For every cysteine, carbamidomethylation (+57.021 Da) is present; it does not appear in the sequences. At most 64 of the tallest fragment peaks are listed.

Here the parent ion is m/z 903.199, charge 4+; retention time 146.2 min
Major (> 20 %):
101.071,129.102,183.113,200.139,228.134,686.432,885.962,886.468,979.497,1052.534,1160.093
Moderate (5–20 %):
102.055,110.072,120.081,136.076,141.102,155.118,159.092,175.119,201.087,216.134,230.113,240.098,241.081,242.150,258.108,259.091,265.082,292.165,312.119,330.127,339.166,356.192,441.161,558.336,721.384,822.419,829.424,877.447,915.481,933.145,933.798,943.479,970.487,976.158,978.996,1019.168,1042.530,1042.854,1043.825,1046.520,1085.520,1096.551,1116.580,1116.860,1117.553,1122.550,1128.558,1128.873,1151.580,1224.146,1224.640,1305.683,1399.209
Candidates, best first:
1) NLQEAEEWYKSKFADLSEAANRNNDALRQAK | fairly high
Formula: C155H241N47O53 | Matched intensity: 73% | Cleavages seen: 14 of 30 | Observed mass: 3608.767 Da
Fragment annotation: 200.139 = a2; 129.102 = y1-H2O; 686.432 = y6; 886.468 = y16++ M+1; 1160.093 = y21++; 228.134 = b2; 101.071 = imm Q; 1052.534 = y19++; 885.962 = y16++; 979.497 = y18++ M+1; 136.076 = imm Y; 1224.640 = y22++ M+1; 356.192 = b3; 120.081 = imm F; 159.092 = imm W; 721.384 = y13++; 258.108 = int. QE; 978.996 = y18++; 201.087 = int. EA; 1151.580 = y21-NH3++; 943.479 = y17++; 1116.580 = y20++; 829.424 = y15++; 970.487 = y18-NH3++; 241.081 = int. EE-H2O; 259.091 = int. EE; 1305.683 = y23++; 1085.520 = y28+++; 1224.146 = y22++; 102.055 = imm E; 242.150 = int. LQ; 292.165 = int. YK; 240.098 = int. QE-H2O; 216.134 = int. KS; 877.447 = y16-NH3++; 1042.530 = y27+++; 339.166 = b3-NH3; 230.113 = int. QE-CO

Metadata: Organism of origin: Homo sapiens. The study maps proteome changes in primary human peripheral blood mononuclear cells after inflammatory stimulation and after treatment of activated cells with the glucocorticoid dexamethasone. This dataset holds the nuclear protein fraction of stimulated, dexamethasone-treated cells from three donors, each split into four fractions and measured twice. Sample details: material: peripheral blood mononuclear cells; treatment: inflammatory stimulation plus dexamethasone; extract: nuclear proteins; method: Q Exactive LC-MS/MS. Peptides were produced with trypsin as the protease. Frag. method: HCD.